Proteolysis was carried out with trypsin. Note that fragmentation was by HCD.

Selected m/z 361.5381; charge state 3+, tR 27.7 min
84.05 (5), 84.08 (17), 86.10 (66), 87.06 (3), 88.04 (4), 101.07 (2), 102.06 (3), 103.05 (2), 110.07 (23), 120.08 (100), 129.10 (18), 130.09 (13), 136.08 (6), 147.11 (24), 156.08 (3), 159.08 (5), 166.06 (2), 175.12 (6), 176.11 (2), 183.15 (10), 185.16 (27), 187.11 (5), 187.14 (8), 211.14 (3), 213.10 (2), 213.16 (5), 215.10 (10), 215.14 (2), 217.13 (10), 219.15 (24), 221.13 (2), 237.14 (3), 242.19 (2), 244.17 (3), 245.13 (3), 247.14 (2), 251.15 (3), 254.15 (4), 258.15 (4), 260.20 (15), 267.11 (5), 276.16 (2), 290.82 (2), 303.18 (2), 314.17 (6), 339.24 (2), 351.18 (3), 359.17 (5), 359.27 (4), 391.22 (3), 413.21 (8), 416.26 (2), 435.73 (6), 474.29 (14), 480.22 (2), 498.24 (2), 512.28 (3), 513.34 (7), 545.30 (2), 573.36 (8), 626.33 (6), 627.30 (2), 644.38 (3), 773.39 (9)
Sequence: VLPFNVHEK
Posterior probability: 0.99
Modified residues: none; Formula: C51H79N13O13; Calculated mass: 1081.5920 Da; Mass error: +0.4 ppm; Cleavages seen: 7 of 8; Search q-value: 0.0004; Precursor neutral mass: 1081.592 Da; Order not fixed by the main ion series: V1-L2
Explained peaks:
| m/z | ion |
|---|---|
| 120.08 | F immonium |
| 86.10 | L/I immonium |
| 185.16 | a2 |
| 147.11 | y1 |
| 110.07 | H immonium |
| 129.10 | y1-H2O |
| 84.08 | K-NH3 immonium |
| 130.09 | y1-NH3 |
| 217.13 | int PF-CO |
| 183.15 | int LP-CO |
| 773.39 | y6 |
| 413.21 | y3 |
| 626.33 | y5 |
| 435.73 | y7++ |
| 213.16 | b2 |
| 267.11 | int HE |
| 84.05 | E-H2O immonium |
| 359.17 | int PFN |
| 258.15 | y2-H2O |
| 245.13 | int PF |
| 102.06 | E immonium |
| 512.28 | y4 |
| 87.06 | N immonium |
| 351.18 | int NVH |
| 211.14 | int LP |
| 237.14 | int VH |
| 290.82 | y7+++ |
| 498.24 | int FNVH |
| 276.16 | y2 |
| 480.22 | int NVHE |